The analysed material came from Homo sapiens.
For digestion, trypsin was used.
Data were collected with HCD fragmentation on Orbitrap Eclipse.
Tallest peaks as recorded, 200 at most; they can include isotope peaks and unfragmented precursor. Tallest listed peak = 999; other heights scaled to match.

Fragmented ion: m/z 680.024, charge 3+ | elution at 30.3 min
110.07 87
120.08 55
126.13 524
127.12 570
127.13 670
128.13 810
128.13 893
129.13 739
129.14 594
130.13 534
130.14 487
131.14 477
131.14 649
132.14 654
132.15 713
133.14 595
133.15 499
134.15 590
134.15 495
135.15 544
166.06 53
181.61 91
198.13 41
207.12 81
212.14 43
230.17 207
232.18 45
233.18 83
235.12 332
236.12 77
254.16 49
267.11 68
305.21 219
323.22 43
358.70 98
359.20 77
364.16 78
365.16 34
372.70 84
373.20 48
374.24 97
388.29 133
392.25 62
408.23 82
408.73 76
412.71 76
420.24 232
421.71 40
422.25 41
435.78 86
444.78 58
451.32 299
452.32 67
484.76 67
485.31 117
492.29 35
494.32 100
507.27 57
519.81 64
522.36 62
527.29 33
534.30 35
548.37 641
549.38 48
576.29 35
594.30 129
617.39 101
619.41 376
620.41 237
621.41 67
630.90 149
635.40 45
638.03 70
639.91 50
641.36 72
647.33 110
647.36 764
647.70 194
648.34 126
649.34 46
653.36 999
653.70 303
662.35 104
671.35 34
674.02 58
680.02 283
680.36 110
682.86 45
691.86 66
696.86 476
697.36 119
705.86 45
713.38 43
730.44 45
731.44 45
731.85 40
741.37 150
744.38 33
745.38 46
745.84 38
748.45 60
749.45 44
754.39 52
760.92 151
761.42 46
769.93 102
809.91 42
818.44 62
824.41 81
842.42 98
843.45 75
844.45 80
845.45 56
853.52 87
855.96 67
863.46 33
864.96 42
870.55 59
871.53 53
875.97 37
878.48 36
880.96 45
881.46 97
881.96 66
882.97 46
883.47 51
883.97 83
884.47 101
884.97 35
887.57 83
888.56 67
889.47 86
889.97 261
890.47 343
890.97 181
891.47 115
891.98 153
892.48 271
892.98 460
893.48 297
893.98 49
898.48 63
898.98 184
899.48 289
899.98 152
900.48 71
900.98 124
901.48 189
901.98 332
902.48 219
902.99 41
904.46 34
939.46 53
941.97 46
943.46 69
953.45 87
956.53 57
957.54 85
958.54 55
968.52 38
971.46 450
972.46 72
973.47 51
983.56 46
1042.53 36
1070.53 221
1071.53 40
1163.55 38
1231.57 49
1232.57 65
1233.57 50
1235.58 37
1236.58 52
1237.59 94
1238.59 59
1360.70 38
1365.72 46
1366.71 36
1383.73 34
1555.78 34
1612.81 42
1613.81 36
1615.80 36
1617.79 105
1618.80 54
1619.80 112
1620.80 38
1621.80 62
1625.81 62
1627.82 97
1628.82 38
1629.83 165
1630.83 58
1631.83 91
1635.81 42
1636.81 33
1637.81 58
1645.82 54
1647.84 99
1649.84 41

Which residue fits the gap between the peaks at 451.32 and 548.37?
The residue matching the gap of 97.05 is proline (P), residue mass 97.05.

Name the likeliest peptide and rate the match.
[TMTpro]-DSSFTEVPRS[Phospho]PK[TMTpro]
Assignment confidence: confident

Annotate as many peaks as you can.
reporter ion = 128.13, reporter ion = 128.13, parent-H3PO4^3 = 647.36, reporter ion = 129.13, reporter ion = 132.15, reporter ion = 127.13, reporter ion = 132.14, reporter ion = 131.14, y(2) = 548.37, reporter ion = 133.14, reporter ion = 129.14, reporter ion = 134.15, reporter ion = 127.12, reporter ion = 135.15, reporter ion = 130.13, reporter ion = 126.13, reporter ion = 133.15, reporter ion = 134.15, reporter ion = 130.14, reporter ion = 131.14, b(10)-H3PO4^2 = 696.86, b(6) = 971.46, y(1) = 451.32, parent^3 = 680.02, b(1) = 420.24, b(7) = 1070.53, cleaved tag = 305.21, parent-H3PO4^3 13C = 647.70, y(11)-H3PO4^2 = 760.92, b(4) = 741.37, b(3) = 594.30, y(3)-H2O = 697.36, y(6)-H3PO4^2 = 485.31, parent^3 13C = 680.36, b(9)^2 = 662.35, y(3)-H3PO4 = 617.39, b(5) = 842.42, b(6)-H2O = 953.45, y(5)-H3PO4^2 = 435.78, b(5)-H2O = 824.41, b(6) 13C = 972.46, a(6) = 943.46, y(1) 13C = 452.32, y(5)^2 = 484.76, a(1) = 392.25, y(5)-H3PO4 = 870.55, parent-H2O^3 = 674.02, b(2) = 507.27, imm F = 120.08, b(6) 13C2 = 973.47, y(2) 13C = 549.38, y(11)-H3PO4^2 13C = 761.42, b(11)-H3PO4^2 = 745.38, a(4) = 713.38, y(11)^2 = 809.91, b(7) 13C = 1071.53, y(5) = 968.52, b(10)^2 = 745.84, a(7) = 1042.53, b(3)-H2O = 576.29, y(6)^2 = 534.30

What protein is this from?
Supervillin (SVIL, O95425), residues 236 to 247.

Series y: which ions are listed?
y1, y2, y5, y6 and y11.

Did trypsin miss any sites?
Count: 1. Location: after R9.